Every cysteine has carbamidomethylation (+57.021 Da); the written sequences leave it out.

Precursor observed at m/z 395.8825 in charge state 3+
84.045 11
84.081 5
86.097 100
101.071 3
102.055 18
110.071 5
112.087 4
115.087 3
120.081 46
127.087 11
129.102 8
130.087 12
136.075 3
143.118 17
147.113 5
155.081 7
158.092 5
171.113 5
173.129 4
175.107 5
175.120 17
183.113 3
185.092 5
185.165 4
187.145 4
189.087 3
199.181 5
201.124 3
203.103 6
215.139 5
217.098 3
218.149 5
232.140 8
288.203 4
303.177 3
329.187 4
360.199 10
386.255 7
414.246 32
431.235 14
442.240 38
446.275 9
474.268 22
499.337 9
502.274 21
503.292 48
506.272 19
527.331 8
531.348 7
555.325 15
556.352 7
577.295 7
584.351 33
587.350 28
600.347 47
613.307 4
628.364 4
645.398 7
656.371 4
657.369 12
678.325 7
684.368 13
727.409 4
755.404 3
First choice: RGLDLEAAQGR
Confidence in the match: 99%
Backbone bonds with an ion: 7 of 10
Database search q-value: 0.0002
Organism: Pseudomonas aeruginosa
Peak assignments:
84.045 → imm E-H2O
86.097 → imm L/I
101.071 → imm Q
102.055 → imm E
112.087 → imm R-NH3
158.092 → y1-NH3
175.120 → y1
232.140 → y2
360.199 → y3
414.246 → a4
431.235 → y4
442.240 → b4
502.274 → y5
527.331 → a5
555.325 → b5
613.307 → y6-H2O
656.371 → a6
684.368 → b6
727.409 → a7
755.404 → b7

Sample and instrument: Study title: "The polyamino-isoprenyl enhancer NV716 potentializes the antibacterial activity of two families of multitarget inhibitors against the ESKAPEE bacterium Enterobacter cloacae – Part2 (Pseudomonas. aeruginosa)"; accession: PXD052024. The sample was obtained from Pseudomonas aeruginosa BWHPSA046. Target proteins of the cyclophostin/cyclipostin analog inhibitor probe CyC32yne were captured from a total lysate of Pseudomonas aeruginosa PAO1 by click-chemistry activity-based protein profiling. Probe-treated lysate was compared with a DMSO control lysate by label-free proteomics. The sample: strain: PAO1; material: total cell lysate; extract: streptavidin enrichment of desthiobiotin-clicked proteins. Proteolytic enzyme: trypsin. The mass spectrometer used for acquisition was Q Exactive Plus. Fragment peaks have been charge-reduced to 1+ wherever their charge could be determined.